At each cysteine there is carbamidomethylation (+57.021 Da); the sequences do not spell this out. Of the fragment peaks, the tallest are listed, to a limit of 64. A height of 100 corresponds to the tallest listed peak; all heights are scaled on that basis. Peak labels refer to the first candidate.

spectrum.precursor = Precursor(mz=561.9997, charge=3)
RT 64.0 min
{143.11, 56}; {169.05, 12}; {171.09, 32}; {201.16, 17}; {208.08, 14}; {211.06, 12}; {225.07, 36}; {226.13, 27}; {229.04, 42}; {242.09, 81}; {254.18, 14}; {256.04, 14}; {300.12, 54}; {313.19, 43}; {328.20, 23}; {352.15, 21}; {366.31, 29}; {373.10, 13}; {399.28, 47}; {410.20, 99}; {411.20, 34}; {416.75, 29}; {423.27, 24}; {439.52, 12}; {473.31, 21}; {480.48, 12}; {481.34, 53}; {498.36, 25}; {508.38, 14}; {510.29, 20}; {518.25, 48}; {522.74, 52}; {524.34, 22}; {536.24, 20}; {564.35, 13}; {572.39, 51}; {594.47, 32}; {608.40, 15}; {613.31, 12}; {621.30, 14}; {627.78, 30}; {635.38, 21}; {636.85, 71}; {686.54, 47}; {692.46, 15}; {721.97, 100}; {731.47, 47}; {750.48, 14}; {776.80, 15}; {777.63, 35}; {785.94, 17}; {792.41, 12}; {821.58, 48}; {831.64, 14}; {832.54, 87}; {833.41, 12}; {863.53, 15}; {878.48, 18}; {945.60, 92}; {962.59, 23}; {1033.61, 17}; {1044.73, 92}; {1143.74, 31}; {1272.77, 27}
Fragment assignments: 242.09 [b2]; 313.19 [y3 or b3]; 366.31 [y7^2]; 410.20 [y4]; 411.20 [y4 13C]; 416.75 [y8^2]; 473.31 [y9^2]; 481.34 [y5]; 522.74 [y10^2]; 524.34 [b5-NH3 or y15^3]; 572.39 [y11^2]; 594.47 [y6]; 636.85 [y12^2]; 686.54 [y13^2 or b13^2]; 721.97 [y14^2]; 731.47 [y7]; 785.94 [y15^2]; 832.54 [y8]; 833.41 [y8 13C]; 945.60 [y9]; 1044.73 [y10]; 1143.74 [y11]; 1272.77 [y12]
Best match: LQAVEVVITHLAPGTK[Label:13C(6)15N(2)] [near certain]
PTMs: a heavy SILAC label on K16; Monoisotopic mass: 1682.9811 Da; Mass error: -2.2 ppm; Matched intensity: 55%; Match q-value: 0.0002; From protein: Calcium-regulated heat-stable protein 1 (CARHSP1, Q9Y2V2); Protein's organism: Homo sapiens; Residues whose order the peaks leave open: A3-V4, P13-K16

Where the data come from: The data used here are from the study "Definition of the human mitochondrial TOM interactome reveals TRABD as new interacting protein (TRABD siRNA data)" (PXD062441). Taxonomy: Homo sapiens. Experimental condition: strain: HEK293 Flp-In T-REx; material: whole cell lysate; medium: SILAC DMEM high glucose with 10% dialyzed FBS; time: 72 h after siRNA transfection; silac mix: TRABD siRNA versus non-targeting siRNA. The sample was digested using trypsin. Measured on Orbitrap Ascend (HCD). Expect fragment mass errors of up to 0.5 m/z.